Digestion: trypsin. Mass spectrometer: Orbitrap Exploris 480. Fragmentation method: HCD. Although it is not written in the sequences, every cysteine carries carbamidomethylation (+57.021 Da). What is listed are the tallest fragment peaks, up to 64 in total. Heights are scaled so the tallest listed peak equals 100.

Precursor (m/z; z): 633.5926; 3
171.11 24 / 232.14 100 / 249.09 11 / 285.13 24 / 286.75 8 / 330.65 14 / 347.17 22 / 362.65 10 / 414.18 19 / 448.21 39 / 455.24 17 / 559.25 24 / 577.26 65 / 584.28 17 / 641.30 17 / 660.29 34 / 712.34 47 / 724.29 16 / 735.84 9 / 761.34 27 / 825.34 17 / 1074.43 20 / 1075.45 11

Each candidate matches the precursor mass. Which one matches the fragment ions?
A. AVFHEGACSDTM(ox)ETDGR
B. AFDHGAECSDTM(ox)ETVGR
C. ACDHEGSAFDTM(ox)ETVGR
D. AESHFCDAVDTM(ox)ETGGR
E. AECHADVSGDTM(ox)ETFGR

Candidate A.

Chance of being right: 99%
Peak identities: 232.14 is y2; 347.17 is y3; 448.21 is y4; 577.26 is y5; 724.29 is y6; 362.65 is y6++; 825.34 is y7; 171.11 is b2; 455.24 is b4; 584.28 is b5; 641.30 is b6; 712.34 is b7; 1074.43 is b10; 559.25 is y5-H2O; 660.29 is y6-CH4SO; 330.65 is y6-CH4SO++; 761.34 is y7-CH4SO; 249.09 is internal TM(ox); 285.13 is internal FH; 414.18 is internal FHE